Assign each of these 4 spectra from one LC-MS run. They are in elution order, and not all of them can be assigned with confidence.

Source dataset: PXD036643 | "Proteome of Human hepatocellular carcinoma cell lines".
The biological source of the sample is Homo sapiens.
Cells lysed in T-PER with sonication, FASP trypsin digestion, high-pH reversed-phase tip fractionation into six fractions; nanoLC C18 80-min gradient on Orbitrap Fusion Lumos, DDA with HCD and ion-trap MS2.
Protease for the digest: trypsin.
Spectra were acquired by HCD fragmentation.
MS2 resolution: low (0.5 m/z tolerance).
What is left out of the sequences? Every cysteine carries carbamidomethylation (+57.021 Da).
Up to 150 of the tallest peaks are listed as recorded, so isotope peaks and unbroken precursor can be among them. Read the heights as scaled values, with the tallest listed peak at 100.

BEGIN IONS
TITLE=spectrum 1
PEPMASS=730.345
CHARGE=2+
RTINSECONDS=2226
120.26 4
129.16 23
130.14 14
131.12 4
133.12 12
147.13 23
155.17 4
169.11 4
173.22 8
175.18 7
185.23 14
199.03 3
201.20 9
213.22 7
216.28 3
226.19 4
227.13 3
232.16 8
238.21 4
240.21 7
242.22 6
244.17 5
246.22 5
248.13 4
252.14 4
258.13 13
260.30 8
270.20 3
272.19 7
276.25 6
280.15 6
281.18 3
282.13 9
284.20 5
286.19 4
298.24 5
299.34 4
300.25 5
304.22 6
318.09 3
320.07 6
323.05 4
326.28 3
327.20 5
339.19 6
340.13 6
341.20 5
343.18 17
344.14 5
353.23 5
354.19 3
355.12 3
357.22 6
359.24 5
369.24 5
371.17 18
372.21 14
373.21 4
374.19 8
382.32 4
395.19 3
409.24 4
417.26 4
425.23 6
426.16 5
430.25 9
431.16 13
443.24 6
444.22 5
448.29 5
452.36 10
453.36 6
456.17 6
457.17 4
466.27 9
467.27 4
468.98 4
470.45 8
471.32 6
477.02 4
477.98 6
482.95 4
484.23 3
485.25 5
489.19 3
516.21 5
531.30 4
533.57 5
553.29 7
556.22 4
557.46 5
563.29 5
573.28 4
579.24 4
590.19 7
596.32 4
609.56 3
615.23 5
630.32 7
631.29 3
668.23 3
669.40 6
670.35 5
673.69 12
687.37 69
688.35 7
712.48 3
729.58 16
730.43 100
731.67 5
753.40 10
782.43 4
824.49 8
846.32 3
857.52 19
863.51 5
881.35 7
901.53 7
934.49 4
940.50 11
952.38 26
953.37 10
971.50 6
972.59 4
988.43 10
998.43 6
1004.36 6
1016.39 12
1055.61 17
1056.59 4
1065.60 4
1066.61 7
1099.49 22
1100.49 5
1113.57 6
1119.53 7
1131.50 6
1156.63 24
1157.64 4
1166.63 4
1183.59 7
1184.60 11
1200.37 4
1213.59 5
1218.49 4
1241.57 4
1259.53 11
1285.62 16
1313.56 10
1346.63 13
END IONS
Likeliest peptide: not identified

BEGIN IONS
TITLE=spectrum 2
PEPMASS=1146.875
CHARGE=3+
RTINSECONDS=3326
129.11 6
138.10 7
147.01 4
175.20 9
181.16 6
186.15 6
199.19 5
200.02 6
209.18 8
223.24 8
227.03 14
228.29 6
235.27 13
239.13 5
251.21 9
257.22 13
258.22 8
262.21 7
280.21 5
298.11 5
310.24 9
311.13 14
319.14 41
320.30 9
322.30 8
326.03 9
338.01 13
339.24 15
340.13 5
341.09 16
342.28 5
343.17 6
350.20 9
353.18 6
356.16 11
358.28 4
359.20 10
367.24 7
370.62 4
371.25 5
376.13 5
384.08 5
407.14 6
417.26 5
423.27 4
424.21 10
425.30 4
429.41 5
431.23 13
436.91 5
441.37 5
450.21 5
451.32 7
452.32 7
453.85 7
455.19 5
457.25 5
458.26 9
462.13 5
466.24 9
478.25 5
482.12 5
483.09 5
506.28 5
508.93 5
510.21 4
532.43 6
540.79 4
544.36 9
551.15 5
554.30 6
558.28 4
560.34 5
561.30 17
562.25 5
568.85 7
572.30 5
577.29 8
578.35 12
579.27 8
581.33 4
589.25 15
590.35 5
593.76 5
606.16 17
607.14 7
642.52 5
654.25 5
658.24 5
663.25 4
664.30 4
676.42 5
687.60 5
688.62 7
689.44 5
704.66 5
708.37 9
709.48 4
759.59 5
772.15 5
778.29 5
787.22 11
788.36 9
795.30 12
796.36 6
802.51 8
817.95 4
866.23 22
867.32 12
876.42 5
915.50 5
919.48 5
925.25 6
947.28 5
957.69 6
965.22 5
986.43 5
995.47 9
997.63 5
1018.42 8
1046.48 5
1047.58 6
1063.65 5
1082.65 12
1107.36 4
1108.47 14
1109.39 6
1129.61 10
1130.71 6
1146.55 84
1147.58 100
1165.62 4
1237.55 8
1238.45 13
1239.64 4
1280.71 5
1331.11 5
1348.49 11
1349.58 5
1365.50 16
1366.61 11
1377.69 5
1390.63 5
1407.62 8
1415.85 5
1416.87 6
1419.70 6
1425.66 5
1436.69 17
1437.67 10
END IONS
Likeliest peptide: QGAVLHPTCVFAGSPEVLHAQELEASNCDGSR isolated at M+2 [0.99]
Molecular formula: C144H226N44O50S2; Explained intensity: 25%; Backbone bonds with an ion: 16 of 31; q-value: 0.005; From protein: Probable ATP-dependent RNA helicase DHX34 (DHX34, Q14147); Species: Homo sapiens
Annotated peaks: y1 175.20, y2 262.21, y3 319.14, y6 708.37, y7 795.30, y8 866.23, y9 995.47, y10 1108.47, y11 1237.55, y12 1365.50, y13 1436.69, b2 186.15, b3 257.22, b4 356.16, b10 1063.65, b10^2+ 532.43, b14 1425.66, b3-H2O 239.13, b4-NH3 339.24, b6-NH3 589.25, b6 or b11^2+ 606.16, y14^2+ or b8-NH3 787.22, b6-NH3 isotope 590.35, y6 isotope 709.48, y7 isotope 796.36, y8 isotope 867.32, y10 isotope 1109.39, y12 isotope 1366.61, y13 isotope 1437.67

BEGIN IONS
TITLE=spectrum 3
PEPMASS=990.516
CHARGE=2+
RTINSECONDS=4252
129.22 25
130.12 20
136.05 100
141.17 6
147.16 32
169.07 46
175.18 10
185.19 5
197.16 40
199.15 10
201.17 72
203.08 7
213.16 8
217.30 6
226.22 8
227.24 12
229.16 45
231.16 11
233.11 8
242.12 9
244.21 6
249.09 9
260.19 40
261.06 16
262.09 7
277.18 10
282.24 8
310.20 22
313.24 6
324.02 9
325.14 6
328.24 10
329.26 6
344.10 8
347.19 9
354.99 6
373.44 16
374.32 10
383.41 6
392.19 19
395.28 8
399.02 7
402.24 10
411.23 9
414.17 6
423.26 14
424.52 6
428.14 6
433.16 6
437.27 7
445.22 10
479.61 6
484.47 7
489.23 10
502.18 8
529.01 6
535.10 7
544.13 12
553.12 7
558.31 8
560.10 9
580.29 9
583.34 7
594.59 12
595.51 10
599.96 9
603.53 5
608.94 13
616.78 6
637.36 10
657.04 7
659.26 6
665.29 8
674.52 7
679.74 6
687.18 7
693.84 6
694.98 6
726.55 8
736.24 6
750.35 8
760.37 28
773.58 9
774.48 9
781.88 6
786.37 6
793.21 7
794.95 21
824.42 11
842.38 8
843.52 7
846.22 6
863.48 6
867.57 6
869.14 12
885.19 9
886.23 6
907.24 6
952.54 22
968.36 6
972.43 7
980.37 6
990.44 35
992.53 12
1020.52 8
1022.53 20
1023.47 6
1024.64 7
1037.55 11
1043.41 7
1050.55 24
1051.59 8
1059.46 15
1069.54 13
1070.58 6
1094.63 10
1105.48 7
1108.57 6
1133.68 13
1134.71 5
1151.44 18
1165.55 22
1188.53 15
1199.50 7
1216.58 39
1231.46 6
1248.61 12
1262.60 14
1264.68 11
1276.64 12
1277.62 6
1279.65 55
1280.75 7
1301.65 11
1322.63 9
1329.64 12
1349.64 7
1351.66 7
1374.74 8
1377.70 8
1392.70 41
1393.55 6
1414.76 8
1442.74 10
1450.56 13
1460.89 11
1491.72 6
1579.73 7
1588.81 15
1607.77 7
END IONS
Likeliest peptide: DLYPVINGGVPETTELLK + a sodium ion in place of a proton (+21.982 Da) (site open) [0.90]
From protein: Aldehyde dehydrogenase, dimeric NADP-preferring (ALDH3A1, P30838); Species: Homo sapiens
Annotated peaks: y1 147.16, y2 260.19, y3 373.44, y5 603.53, y8 952.54, y9 1051.59, y11 1165.55, y11^2+ 583.34, y12 1279.65, y13 1392.70, y14 1491.72, y15 1588.81, y15^2+ 794.95, b2 229.16, b3 392.19, b4 489.23, b12 1276.64, b13 1377.70, b15 1607.77, y2-H2O 242.12, y12-NH3 1262.60, y13-H2O 1374.74, a2 201.17, a12 1248.61, a13 1349.64, a15 1579.73, imm Y 136.05, b12 isotope 1277.62, y12 isotope 1280.75, y13 isotope 1393.55

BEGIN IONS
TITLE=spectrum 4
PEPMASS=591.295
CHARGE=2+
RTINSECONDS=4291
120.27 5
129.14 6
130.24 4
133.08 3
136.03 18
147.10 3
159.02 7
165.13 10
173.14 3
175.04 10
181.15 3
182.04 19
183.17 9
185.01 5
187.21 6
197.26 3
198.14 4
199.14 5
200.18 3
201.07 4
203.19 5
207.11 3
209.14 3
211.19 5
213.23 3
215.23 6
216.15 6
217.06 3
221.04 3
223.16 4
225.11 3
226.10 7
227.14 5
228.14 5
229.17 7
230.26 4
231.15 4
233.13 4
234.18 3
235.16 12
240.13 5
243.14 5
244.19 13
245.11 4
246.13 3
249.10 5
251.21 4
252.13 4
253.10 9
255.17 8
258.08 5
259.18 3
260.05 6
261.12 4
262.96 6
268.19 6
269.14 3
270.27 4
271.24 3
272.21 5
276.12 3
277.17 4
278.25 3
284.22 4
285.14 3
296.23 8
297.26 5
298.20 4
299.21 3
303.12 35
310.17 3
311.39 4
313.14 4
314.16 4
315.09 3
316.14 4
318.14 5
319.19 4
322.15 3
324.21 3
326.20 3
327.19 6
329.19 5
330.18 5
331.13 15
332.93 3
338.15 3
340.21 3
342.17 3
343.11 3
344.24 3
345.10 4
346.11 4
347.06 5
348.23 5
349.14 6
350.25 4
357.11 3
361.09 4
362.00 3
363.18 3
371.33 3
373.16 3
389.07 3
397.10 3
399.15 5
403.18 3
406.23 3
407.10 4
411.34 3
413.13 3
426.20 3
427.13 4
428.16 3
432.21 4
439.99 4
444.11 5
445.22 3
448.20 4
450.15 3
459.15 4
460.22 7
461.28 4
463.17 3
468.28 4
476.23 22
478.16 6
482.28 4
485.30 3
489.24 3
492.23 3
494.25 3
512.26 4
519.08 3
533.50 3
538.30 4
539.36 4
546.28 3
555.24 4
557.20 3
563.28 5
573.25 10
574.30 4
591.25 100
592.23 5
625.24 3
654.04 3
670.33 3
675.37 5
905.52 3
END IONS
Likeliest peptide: AGSVELLGAMAY [0.85]
Molecular formula: C52H84N12O17S; Explained intensity: 11%; Backbone bonds with an ion: 6 of 11; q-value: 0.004; From protein: Stalled ribosome sensor GCN1 (GCN1, Q92616); Species: Homo sapiens
Annotated peaks: y1 182.04, y2 253.10, y5 512.26, y6 625.24, b2 129.14, b5 444.11, b6 557.20, b7 670.33, y2-H2O 235.16, y5-H2O 494.25, b3-H2O 198.14, b5-H2O 426.20, imm Y 136.03